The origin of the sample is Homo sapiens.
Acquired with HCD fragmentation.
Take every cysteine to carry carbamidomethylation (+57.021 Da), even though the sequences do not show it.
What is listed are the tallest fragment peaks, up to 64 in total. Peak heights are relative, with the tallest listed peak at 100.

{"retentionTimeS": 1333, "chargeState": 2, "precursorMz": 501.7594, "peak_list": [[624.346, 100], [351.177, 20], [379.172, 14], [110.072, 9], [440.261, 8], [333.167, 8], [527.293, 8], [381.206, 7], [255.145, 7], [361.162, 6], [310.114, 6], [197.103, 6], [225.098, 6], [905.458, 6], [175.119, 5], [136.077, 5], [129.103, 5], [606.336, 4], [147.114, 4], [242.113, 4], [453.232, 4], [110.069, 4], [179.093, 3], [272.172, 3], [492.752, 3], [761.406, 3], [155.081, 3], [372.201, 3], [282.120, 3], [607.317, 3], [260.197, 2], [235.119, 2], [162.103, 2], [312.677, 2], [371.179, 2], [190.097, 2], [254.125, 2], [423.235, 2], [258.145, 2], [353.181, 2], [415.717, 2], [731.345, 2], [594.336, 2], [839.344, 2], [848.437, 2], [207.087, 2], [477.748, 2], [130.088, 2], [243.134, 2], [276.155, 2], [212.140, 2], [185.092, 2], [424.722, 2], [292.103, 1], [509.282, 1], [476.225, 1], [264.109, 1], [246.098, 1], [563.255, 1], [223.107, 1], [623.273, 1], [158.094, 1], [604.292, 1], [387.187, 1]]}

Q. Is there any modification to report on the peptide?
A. None.

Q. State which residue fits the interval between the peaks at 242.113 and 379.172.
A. A gap of 137.059 fits histidine (H), residue mass 137.059.

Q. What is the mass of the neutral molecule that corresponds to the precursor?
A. The expression (m/z − 1.00728) × 2 evaluates to 1001.504 Da.

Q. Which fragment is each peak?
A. {"175.119": "y1 +R", "272.172": "y2 +P", "440.261": "y4 +PA", "527.293": "y5 +S", "624.346": "y6 +P", "312.677": "y6++", "761.406": "y7 +H", "381.206": "y7++", "848.437": "y8 +S", "424.722": "y8++", "905.458": "y9 +G", "453.232": "y9++", "155.081": "b2 +PG", "242.113": "b3 +S", "379.172": "b4 +H", "476.225": "b5 +P", "563.255": "b6 +S", "731.345": "b8 +PA", "158.094": "y1-NH3", "255.145": "y2-NH3", "423.235": "y4-NH3", "509.282": "y5-H2O", "606.336": "y6-H2O", "607.317": "y6-NH3", "372.201": "y7-H2O++", "415.717": "y8-H2O++", "361.162": "b4-H2O", "351.177": "a4", "492.752": "parent-H2O++", "185.092": "internal PS", "197.103": "internal SH-CO", "207.087": "internal SH-H2O", "225.098": "internal SH", "235.119": "internal HP", "264.109": "internal GSH-H2O", "282.120": "internal GSH", "353.181": "internal PSPA", "110.072": "immonium H"}

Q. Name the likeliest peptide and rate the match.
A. PGSHPSPAPR
Reliability: firm, 99%
Could also be: none close

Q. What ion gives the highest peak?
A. The peak at m/z 624.346 belongs to y6, i.e. the last 6 residues (PSPAPR), charge 1+.

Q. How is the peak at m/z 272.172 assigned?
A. That peak, m/z 272.172, is y2: the last 2 residues (PR), charge 1+.